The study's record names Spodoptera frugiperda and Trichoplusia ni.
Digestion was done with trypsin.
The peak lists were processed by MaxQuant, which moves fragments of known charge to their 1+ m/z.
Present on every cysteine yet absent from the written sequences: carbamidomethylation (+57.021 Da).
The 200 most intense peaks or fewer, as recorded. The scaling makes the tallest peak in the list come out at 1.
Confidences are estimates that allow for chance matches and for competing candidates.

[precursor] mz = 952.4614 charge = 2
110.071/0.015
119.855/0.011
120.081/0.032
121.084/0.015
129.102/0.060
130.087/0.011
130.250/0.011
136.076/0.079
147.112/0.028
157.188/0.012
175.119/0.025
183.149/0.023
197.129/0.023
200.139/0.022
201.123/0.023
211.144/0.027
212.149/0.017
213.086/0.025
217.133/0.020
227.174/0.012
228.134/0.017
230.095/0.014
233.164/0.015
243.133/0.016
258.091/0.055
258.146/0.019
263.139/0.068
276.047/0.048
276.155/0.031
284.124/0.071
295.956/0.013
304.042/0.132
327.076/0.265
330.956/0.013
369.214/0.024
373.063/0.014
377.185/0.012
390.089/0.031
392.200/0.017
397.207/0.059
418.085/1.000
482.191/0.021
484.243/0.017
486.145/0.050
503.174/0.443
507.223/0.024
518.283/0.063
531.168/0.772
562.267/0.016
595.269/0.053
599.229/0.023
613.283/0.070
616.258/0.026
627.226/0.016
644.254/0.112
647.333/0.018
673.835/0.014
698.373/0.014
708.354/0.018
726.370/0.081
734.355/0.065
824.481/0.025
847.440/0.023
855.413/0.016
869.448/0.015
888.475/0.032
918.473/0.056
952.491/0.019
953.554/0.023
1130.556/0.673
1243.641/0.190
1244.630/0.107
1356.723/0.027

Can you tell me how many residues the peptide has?
The peptide has 16 residues.

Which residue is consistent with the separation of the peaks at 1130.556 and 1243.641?
The interval measures 113.085 and matches leucine or isoleucine (L/I), residue mass 113.084.

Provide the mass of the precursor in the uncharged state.
Result 1902.908 Da; calc: (m/z − 1.00728) × 2.

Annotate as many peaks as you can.
147.112 [y1]; 276.155 [y2]; 518.283 [y4]; 734.355 [y6]; 847.440 [y7]; 918.473 [y8]; 1130.556 [y10]; 1243.641 [y11]; 1356.723 [y12]; 129.102 [y1-H2O]; 130.087 [y1-NH3]; 258.146 [y2-H2O]; 418.085 [b3-NH3]; 531.168 [b4-NH3]; 644.254 [b5-NH3]; 183.149 [int IP-CO]; 200.139 [int NL-CO]; 201.123 [int LS]; 211.144 [int IP]; 213.086 [int PD]; 227.174 [int LI]; 228.134 [int NL]; 243.133 [int EI]; 284.124 [int PDA]; 397.207 [int IPDA]; 484.243 [int PDALS]; 613.283 [int PDALSE]

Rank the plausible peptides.
CCNLIIPDALSEIEEK [0.99]

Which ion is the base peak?
The annotation at m/z 418.085 is b3-NH3, which stands for the first 3 residues (CCN), charge 1+ after loss of ammonia.

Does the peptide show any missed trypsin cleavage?
No missed sites.

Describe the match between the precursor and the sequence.
The theoretical m/z is 952.4606, which gives an error of +0.8 ppm.